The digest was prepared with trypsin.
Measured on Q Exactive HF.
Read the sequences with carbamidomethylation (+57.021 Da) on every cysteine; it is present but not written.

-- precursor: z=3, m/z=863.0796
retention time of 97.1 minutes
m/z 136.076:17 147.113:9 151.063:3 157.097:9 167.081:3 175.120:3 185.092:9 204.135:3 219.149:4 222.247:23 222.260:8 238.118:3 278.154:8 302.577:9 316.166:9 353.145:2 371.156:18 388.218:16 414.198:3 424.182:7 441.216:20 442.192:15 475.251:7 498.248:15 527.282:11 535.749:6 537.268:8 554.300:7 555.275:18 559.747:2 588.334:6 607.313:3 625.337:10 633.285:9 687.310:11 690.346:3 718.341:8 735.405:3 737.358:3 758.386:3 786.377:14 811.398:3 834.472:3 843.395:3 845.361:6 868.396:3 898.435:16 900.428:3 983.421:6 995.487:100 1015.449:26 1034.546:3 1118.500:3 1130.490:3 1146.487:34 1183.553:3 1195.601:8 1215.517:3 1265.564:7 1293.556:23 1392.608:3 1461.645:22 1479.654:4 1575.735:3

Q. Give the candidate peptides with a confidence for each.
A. {"YDGITHVGGDMFVSIPSADAIYMK": "99%"}

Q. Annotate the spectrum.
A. 995.487 y(9), 1146.487 b(11), 1015.449 b(10), 1293.556 b(12), 1461.645 b(14)-18, 441.216 y(3), 371.156 internal PSAD, 555.275 internal PSADAI, 136.076 immonium Y, 898.435 y(8), 442.192 internal PSADA, 498.248 y(9)(2+), 786.377 b(7), 687.310 b(6), 625.337 y(5), 157.097 internal VG, 147.113 y(1), 185.092 internal PS, 278.154 y(2), 1195.601 y(11), 537.268 y(4)-17, 554.300 y(4), 1265.564 a(12), 1479.654 b(14), 758.386 a(7), 811.398 y(7), 1118.500 a(11), 843.395 b(8), 900.428 b(9), 167.081 internal PS-18
Probably mixed in: TM[+15.9949]DSTSLTSEKLELAEVFLSPSGK (3+, m/z 862.77): 204.135 y(2), 388.218 y(4), 475.251 y(5), 588.334 y(6), 735.405 y(7), 834.472 y(8), 1034.546 y(10)